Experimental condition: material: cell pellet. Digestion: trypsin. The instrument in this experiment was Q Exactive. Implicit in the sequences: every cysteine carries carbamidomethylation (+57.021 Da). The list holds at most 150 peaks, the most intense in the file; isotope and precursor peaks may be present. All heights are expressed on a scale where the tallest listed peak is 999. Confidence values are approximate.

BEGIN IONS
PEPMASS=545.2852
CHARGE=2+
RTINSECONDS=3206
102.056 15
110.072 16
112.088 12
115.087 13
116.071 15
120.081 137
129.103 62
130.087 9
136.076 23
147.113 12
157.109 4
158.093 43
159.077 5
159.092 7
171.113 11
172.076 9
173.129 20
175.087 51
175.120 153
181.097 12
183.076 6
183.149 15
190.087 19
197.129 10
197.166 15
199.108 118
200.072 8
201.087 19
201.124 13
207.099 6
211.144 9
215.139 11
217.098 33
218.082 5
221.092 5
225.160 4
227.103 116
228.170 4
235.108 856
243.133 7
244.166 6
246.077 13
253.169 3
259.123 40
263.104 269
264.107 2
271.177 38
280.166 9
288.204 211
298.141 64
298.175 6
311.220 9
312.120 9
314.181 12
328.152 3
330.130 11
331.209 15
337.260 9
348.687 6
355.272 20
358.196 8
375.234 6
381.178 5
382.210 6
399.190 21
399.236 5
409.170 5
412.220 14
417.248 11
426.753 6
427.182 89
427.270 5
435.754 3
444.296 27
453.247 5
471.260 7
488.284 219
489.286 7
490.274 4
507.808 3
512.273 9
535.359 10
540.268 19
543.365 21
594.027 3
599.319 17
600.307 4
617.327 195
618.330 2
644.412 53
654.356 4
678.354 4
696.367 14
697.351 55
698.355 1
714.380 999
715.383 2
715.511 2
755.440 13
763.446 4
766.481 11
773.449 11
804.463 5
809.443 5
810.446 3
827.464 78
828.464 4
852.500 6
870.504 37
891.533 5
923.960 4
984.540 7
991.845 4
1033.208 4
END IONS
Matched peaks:
175.120,y1 +R
288.204,y2 +I
417.248,y3 +E
488.284,y4 +A
617.327,y5 +E
714.380,y6 +P
827.464,y7 +L
263.104,b2 +DF
157.109,y1-H2O
158.093,y1-NH3
271.177,y2-NH3
399.236,y3-H2O
471.260,y4-NH3
599.319,y5-H2O
696.367,y6-H2O
697.351,y6-NH3
348.687,y6-H2O++
235.108,a2
183.076,int. EA-H2O
183.149,int. LP-CO
199.108,int. PE-CO
201.087,int. EA
211.144,int. LP
215.139,int. EI-CO
227.103,int. PE
243.133,int. EI
298.141,int. PEA
312.120,int. EAE-H2O
330.130,int. EAE
427.182,int. PEAE
540.268,int. PEAEI
102.056,imm. E
112.088,imm. R-NH3
120.081,imm. F
264.107,b2 iso1
489.286,y4 iso1
618.330,y5 iso1
698.355,y6-NH3 iso1
715.383,y6 iso1
828.464,y7 iso1
Possible identities:
- DFLPEAEIR	0.99
Modifications: none | Molecular formula: C49H76N12O16 | Theoretical neutral mass: 1088.5502 Da | Precursor mass error: +5.2 ppm | Bond coverage: 7 of 8 | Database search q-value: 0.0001